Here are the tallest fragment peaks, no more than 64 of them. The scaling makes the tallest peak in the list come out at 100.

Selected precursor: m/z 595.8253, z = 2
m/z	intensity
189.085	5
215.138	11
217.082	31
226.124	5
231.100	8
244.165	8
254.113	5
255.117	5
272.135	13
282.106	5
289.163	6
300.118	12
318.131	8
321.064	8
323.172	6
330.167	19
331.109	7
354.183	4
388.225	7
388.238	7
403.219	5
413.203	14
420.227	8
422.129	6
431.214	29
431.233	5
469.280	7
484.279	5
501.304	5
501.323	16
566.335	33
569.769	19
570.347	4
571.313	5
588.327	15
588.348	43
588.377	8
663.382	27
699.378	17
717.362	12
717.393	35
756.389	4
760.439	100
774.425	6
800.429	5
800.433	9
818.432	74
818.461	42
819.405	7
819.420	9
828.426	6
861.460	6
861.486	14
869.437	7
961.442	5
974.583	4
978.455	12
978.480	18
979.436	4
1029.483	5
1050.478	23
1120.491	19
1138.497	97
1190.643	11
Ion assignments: 244.165 is y2, 469.280 is y4, 566.335 is y5, 663.382 is y6, 760.439 is y7, 861.486 is y8, 974.583 is y9, 217.082 is b2, 330.167 is b3, 431.214 is b4, 819.420 is b8, 413.203 is b4-H2O, 189.085 is a2, 403.219 is a4, 1190.643 is p, 323.172 is PPQ internal, 420.227 is PPPQ internal
First choice: SEITPPPPQPK - 99%
Molecular formula: C54H87N13O17 | Theoretical neutral mass: 1189.6343 Da | Bond coverage: 8 of 10 | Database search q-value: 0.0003 | Organism: Mus musculus | Precursor neutral mass: 1189.636 Da

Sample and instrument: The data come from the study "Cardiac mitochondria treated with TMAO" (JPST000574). The material is from Mus musculus. Conditions of this sample: run type: fraction series; material: cardiac mitochondria; extract: SDS-PAGE in-gel tryptic digest. The protease used was trypsin. MS instrument: TripleTOF 5600.